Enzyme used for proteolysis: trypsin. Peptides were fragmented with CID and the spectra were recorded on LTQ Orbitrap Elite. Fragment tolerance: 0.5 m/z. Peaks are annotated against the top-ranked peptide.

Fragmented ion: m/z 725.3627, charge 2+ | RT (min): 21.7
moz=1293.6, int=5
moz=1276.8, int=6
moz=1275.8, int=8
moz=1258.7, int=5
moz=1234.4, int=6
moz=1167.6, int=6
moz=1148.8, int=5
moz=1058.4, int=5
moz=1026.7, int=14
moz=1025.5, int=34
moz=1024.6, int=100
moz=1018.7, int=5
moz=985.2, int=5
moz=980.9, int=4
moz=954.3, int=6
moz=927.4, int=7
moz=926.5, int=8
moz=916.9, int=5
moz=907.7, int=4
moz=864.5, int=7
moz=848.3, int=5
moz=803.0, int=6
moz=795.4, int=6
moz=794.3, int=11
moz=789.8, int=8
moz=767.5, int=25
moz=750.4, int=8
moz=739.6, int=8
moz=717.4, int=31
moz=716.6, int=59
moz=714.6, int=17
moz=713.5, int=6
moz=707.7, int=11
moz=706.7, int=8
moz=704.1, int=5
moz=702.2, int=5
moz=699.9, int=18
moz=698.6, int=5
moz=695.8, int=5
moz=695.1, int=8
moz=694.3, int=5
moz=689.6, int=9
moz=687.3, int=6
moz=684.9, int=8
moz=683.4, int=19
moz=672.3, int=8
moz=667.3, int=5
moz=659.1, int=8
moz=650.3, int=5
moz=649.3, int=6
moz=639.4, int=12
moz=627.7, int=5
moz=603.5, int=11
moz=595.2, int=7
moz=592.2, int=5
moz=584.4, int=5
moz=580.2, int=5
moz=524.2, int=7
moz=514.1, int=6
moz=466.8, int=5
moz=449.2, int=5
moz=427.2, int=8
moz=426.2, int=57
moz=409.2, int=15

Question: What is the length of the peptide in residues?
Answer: 15 residues in total.

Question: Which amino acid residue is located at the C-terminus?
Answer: Arginine, R.

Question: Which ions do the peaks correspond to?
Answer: y7 (683.4) | y11 (1024.6) | y14 (1293.6) | b4 (426.2) | b7 (639.4) | b8 (767.5) | b11 (1018.7) | b4-NH3 (409.2) | b8-NH3 (750.4) | b14-NH3 (1258.7) | precursor-H2O²⁺ (716.6) | b4+i (427.2) | y11+i (1025.5)

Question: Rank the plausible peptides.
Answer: RGPDAAAQPPGGAER
P(correct): 0.99

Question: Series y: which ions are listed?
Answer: y7, y11 and y14.